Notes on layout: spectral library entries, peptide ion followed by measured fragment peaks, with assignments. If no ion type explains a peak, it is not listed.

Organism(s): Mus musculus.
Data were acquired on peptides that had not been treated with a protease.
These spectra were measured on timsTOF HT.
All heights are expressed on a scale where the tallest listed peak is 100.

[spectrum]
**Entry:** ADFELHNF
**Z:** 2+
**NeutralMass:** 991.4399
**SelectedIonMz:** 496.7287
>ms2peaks
  362.181 | 7 <internal ELH-H2O>
  365.196 | 11 <internal LHN>
  380.194 | 29 <internal ELH>
  392.144 | 18 <internal DFE>
  400.161 | 12 <y3-NH3>
  403.695 | 18 <y6 2+>
  417.190 | 98 <y3>
  452.204 | 5 <y7-H2O 2+>
  494.236 | 9 <internal ELHN>
  505.232 | 5 <internal DFEL>
  512.264 | 6 <y4-H2O>
  527.262 | 33 <internal FELH>
  530.275 | 100 <y4>
  641.305 | 53 <y5-H2O>
  659.318 | 88 <y5>
  789.360 | 11 <y6-NH3>
  806.385 | 75 <y6>
  904.392 | 6 <y7-NH3>
  921.415 | 6 <y7>
Probability: 99%